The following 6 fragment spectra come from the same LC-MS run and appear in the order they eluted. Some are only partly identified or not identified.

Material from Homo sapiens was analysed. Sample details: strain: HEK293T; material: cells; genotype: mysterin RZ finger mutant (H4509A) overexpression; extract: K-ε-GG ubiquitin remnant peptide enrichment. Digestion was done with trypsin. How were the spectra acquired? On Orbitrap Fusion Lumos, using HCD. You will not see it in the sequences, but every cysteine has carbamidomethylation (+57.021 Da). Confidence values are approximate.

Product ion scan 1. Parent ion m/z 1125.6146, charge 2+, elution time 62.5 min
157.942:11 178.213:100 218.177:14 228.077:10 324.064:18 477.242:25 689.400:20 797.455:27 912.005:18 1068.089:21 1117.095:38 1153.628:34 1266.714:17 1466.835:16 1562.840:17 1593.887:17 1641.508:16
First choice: DAK[+114.0429]LDKAQIHDLVLVGGSTR, 0.85; else DAKLDK[+114.0429]AQIHDLVLVGGSTR, 0.05
The site of the modification is ambiguous.
Peak assignments for the first candidate: y5 = 477.242, y7 = 689.400, y15^2 = 797.455, y19^2 = 1068.089, precursor-NH3^2 = 1117.095, y11 = 1153.628, y12 = 1266.714, y15 = 1593.887

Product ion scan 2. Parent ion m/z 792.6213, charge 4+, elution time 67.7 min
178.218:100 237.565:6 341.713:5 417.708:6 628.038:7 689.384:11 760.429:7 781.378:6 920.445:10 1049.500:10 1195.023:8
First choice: KAVIK[+114.0429]NADMSEEMQQDSVECATQALEK, 0.30; else K[+114.0429]AVIKNADMSEEMQQDSVECATQALEK, 0.30
The site of the modification is ambiguous.
Peak assignments for the first candidate: y6 = 689.384, y7 = 760.429, b13^2 = 781.378, y8 = 920.445, y9 = 1049.500

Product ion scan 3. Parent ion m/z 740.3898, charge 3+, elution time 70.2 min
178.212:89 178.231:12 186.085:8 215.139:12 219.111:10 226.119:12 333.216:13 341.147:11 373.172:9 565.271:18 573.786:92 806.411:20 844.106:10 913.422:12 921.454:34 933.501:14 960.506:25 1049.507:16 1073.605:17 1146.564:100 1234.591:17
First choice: ITK[+114.0429]FLENIPQDSSDAIVSK, 0.90
Peak assignments: b2 = 215.139, int(PQ) = 226.119, y3 = 333.216, int(PQD) = 341.147, y11-NH3^2 = 565.271, y11^2 = 573.786, y8 = 806.411, y9 = 921.454, b7 = 960.506, y10 = 1049.507, b8 = 1073.605, y11 = 1146.564

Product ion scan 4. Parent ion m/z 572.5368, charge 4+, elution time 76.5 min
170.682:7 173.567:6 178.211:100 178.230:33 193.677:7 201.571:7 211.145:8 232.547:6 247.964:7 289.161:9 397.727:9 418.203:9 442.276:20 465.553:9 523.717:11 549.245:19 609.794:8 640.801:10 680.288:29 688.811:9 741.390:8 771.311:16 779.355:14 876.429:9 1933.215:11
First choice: KEFSPFGTITSAK[+114.0429]VMMEGGR, 0.85
Peak assignments: y3 = 289.161, y4 = 418.203, y5 = 549.245, y11^2 = 640.801, y6 = 680.288, y7 = 779.355, b8-H2O = 876.429

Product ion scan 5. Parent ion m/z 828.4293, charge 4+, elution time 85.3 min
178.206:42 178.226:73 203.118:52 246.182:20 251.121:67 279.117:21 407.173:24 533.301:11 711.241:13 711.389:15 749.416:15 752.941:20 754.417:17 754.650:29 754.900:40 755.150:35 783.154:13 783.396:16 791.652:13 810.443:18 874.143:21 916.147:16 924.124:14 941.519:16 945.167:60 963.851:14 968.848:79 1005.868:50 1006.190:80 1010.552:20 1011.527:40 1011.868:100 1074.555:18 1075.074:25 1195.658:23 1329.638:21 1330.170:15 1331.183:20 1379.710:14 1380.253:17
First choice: FMQASEDLLKEHYVDLK[+114.0429]DRPFFAGLVK, 0.65; else FMQASEDLLKEHYVDLKDRPFFAGLVK[+114.0429], 0.25
The site of the modification is ambiguous.
Peak assignments for the first candidate: y2 = 246.182, a2 = 251.121, b2 = 279.117, b3 = 407.173, y12^2 = 752.941, y13^2 = 810.443, y22^3 = 916.147, y15^2 = 941.519, y23^3 = 945.167, y24^3 = 968.848, y25^3 = 1011.527, y25^3 13C = 1011.868, y17^2 = 1074.555, b21-H2O^2 = 1330.170

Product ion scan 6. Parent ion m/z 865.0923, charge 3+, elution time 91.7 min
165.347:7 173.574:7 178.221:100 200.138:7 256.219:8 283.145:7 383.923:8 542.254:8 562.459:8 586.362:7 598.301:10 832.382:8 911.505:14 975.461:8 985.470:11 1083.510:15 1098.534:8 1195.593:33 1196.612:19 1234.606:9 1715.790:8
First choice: NLHSPEYLEMALPLFCK[+114.0429]AMSK, 0.55
Peak assignments: a2 = 200.138, b9^2 = 542.254, y9^2 = 598.301, y7 = 985.470, b9 = 1083.510, y8 = 1098.534, y9 = 1195.593